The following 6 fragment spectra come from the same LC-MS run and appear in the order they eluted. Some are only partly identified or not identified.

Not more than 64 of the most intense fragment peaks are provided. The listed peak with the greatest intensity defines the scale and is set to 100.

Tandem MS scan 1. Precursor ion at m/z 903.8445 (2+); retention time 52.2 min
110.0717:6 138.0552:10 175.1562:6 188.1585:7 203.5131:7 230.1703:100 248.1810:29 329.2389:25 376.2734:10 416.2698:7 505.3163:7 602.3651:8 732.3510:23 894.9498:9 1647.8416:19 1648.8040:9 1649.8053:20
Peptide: no reliable match

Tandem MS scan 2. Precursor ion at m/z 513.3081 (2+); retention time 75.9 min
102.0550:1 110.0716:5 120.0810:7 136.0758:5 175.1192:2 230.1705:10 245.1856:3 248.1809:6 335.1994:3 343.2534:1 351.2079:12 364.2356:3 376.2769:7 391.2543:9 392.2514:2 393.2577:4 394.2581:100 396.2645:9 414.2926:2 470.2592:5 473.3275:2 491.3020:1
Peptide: no peptide assigned

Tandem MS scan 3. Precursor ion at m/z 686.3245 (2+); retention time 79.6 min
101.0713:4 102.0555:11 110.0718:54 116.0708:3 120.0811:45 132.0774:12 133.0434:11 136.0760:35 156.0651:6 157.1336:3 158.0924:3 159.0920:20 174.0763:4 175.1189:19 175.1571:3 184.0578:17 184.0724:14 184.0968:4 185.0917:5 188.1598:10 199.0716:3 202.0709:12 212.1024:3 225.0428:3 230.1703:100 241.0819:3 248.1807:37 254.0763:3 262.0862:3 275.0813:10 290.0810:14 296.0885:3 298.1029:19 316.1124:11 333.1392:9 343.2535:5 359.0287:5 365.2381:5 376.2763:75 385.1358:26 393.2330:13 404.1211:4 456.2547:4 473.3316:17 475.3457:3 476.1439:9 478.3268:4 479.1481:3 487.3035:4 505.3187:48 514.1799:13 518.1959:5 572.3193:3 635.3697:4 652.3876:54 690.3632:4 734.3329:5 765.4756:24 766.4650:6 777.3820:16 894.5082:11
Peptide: unknown

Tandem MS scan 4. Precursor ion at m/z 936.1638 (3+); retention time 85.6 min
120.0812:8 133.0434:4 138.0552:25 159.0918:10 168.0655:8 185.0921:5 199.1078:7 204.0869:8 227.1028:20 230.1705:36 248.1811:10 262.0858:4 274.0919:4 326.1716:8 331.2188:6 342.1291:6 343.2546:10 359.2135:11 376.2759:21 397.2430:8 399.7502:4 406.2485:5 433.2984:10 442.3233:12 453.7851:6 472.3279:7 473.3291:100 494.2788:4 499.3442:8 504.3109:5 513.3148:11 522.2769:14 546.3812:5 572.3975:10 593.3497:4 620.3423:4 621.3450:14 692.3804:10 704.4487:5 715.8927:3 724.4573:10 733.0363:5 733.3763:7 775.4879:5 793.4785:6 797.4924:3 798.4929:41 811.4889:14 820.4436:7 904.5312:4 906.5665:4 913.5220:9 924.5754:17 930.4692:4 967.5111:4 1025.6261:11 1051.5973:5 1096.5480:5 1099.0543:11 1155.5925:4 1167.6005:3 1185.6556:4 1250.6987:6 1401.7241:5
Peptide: unidentified
Seems to contain ions of: [+229.1629]-EYVAQFEASALGK[+229.1629] (2+, m/z 936.02): y1+ 376.2759, y2+ 433.2984, b2+ 522.2769, y3+ 546.3812, b3+ 621.3450, b4+ 692.3804, y5+ 704.4487, y6+ 775.4879, b5+ 820.4436, y7+ 904.5312, b6+ 967.5111, y8+ 1051.5973, b7+ 1096.5480, y10+ 1250.6987

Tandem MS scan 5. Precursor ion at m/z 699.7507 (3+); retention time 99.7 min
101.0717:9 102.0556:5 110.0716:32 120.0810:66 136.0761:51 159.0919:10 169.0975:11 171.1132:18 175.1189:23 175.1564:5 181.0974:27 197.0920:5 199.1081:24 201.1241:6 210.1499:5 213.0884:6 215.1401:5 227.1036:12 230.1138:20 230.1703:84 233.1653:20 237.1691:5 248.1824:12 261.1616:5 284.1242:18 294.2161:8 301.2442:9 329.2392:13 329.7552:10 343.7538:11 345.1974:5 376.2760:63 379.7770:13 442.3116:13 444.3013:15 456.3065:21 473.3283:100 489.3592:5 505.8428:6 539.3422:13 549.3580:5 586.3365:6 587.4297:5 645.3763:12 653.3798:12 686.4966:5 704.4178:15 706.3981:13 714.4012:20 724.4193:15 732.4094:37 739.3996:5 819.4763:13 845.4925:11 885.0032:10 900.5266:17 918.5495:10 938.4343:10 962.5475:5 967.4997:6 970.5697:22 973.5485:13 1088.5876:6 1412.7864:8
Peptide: [+229.1629]-VTFELVYEELLK[+229.1629]R
How sure: 70%
Not ruled out: none of these (prob. 30%)
Peak labels:
230.1703  tag ion
120.0810  immonium F
136.0761  immonium Y
175.1189  y1+
444.3013  y5++
706.3981  b4+
819.4763  b5+
329.2392  b1+
379.7770  y4++
918.5495  b6+
885.0032  y12++
301.2442  a1+
102.0556  immonium E
549.3580  a3+

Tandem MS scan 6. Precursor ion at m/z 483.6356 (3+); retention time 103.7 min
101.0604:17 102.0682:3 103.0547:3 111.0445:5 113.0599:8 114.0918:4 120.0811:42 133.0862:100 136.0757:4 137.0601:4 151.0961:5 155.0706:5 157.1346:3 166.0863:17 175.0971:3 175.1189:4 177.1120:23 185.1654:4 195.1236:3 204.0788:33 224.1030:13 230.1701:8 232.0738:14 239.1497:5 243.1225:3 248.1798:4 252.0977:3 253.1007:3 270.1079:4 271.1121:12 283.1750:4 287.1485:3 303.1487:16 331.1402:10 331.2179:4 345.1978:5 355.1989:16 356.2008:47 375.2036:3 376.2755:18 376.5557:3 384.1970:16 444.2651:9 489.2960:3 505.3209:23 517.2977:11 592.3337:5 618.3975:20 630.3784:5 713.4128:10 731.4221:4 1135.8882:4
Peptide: no reliable match

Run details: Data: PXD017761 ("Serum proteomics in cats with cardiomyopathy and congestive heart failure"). The sample analysed here came from Felis catus. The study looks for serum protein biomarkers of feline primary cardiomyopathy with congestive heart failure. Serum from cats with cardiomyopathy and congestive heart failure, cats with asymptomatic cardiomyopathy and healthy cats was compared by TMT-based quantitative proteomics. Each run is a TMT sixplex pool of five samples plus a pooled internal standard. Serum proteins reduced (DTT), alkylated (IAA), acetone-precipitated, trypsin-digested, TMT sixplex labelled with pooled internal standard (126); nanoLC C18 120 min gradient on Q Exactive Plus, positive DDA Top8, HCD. The sample: material: serum. Proteins were digested with trypsin.